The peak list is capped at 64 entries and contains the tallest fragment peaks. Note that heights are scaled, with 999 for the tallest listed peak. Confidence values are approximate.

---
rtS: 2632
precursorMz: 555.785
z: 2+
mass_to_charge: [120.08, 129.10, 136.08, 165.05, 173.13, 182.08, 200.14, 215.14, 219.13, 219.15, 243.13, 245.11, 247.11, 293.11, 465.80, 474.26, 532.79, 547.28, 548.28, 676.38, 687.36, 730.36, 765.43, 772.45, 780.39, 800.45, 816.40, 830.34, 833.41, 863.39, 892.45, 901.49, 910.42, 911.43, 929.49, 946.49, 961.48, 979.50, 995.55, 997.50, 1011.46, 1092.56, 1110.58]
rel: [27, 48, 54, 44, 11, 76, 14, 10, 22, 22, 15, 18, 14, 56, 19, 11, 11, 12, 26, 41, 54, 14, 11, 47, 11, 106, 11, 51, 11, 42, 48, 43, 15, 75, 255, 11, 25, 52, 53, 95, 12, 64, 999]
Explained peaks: 136.08 Y immonium, 182.08 y1, 200.14 b2, 293.11 y2-18, 687.36 b6, 772.45 a7, 780.39 y6, 800.45 b7, 901.49 a8, 911.43 y7, 929.49 b8
Best hit: AKMRAELEY
Confidence in the match: near certain, 99%
Alternatives: none close
Mods: none | Formula: C48H79N13O15S | Calculated monoisotopic mass: 1109.5539 Da | Matched intensity: 30% | Bond coverage: 5 of 8 | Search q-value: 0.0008 | Observed mass: 1109.555 Da | Residues the ladder does not order: A1-K2, R4-E6
Another precursor seems to contribute: DRYLKSESL (2+, m/z 555.79): 219.13 y2, 548.28 b4, 676.38 b5, 892.45 b7, 995.55 y8

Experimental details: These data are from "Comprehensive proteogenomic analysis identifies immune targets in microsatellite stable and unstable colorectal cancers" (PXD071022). The sample analysed here came from Homo sapiens. Conditions of this sample: material: primary tumor tissue (colon); clinical group: colorectal adenocarcinoma; extract: HLA class I peptides (W6/32 immunoprecipitation). Sample preparation did not include digestion with a protease. Spectrometer: Orbitrap Ascend.